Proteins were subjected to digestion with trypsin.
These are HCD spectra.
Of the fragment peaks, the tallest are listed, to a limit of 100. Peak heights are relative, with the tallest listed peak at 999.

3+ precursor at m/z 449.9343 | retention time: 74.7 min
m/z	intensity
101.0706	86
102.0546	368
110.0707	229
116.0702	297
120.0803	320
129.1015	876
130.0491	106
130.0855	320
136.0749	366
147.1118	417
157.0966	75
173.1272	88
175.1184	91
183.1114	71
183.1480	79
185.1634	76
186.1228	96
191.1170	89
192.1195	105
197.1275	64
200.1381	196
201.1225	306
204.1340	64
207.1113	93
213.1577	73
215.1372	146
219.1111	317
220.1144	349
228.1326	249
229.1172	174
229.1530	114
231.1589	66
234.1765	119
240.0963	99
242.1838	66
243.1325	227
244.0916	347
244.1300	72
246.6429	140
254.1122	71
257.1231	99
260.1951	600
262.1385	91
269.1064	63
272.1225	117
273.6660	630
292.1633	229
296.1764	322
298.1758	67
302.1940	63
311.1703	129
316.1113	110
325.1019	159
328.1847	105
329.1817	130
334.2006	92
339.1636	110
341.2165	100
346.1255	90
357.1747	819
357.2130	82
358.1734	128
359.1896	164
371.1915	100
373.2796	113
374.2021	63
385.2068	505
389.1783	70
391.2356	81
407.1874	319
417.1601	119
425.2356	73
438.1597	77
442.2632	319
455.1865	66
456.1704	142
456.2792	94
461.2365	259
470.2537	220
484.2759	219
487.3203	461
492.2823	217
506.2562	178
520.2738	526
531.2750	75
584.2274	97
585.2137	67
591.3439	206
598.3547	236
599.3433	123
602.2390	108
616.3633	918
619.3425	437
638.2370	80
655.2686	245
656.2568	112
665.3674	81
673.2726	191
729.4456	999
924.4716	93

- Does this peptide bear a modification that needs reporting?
  Negative.

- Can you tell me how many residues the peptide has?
  11 residues in total.

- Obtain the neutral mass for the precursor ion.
  That works out to 1346.781 Da: (m/z − 1.00728) × 3.

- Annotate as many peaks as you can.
  147.1118: y1 +K
260.1951: y2 +I
373.2796: y3 +I
487.3203: y4 +N
616.3633: y5 +E
729.4456: y6 +L
292.1633: b2 +YK
407.1874: b3 +D
520.2738: b4 +I
619.3425: b5 +V
129.1015: y1-H2O
130.0855: y1-NH3
242.1838: y2-H2O
598.3547: y5-H2O
389.1783: b3-H2O
492.2823: a4
591.3439: a5
328.1847: int. DIV
339.1636: int. LEN-H2O
341.2165: int. NII
357.1747: int. LEN
357.2130: int. KDI
456.2792: int. KDIV
102.0546: E immonium
136.0749: Y immonium

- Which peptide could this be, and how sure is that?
  YKDIVLENIIK, near certain, 99%

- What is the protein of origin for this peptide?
  Uncharacterized protein (GXM18_07540, A0ABX6J8Y2), residues 25 to 35.

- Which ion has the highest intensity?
  m/z 729.4456, ion y6, the last 6 residues (LENIIK), charge 1+.

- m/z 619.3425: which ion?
  The signal at m/z 619.3425 is annotated b5: the first 5 residues (YKDIV), charge 1+.